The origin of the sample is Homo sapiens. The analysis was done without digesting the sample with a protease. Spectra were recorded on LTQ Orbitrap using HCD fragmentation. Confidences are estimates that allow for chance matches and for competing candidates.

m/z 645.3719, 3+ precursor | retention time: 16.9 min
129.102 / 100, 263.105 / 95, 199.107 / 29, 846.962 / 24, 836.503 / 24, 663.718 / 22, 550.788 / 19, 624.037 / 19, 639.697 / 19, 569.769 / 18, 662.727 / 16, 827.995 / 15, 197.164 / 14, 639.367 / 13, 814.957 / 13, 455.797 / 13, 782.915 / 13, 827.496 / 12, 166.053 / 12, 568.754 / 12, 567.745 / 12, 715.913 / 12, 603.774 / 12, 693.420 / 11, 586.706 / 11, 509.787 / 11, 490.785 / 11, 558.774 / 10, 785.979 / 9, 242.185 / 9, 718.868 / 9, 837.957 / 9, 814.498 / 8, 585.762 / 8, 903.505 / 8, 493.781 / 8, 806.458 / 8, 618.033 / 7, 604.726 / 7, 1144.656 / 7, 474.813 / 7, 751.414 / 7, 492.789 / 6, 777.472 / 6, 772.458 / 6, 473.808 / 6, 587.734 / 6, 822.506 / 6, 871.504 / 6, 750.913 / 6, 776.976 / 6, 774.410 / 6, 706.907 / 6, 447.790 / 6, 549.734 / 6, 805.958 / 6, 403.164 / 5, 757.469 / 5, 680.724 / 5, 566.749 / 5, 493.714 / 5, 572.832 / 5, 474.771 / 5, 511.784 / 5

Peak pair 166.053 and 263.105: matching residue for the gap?
Here the gap is 97.052, a match for proline (P) with its residue mass of 97.053.

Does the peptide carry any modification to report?
Yes, report oxidation on M16.

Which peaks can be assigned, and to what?
y1 +M[Oxidation] (166.05), y2 +P (263.11), y12²⁺ (718.87), y13²⁺ +K (782.92), y14²⁺ +K (846.96), y15²⁺ +I (903.51), b2 +KI (242.19), b11²⁺ (693.42), b12²⁺ +K (757.47), b13²⁺ +G (785.98), b14²⁺ +T (836.50), y2-CH4SO (199.11), y4-H2O (403.16), y13-CH4SO²⁺ (750.91), y14-H2O²⁺ (837.96), y15-CH4SO²⁺ (871.50), b13-H2O²⁺ (776.98), b13-NH3²⁺ (777.47), b14-H2O²⁺ (827.50), b14-NH3²⁺ (828.00), p-CH4SO³⁺ (624.04), p-H2O³⁺ (639.37), p-NH3³⁺ (639.70), y13-CH4SO²⁺+i (751.41)

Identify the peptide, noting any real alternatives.
1. KIKKYRLQQAQKGTPM[Oxidation] (0.99)

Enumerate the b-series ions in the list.
b2, b11, b12, b13 and b14.

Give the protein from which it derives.
Intercellular adhesion molecule 1 (ICAM1, P05362), residues 508 to 523.

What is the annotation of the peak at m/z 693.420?
The peak at m/z 693.420 belongs to b11²⁺, i.e. the first 11 residues (KIKKYRLQQAQ), charge 2+.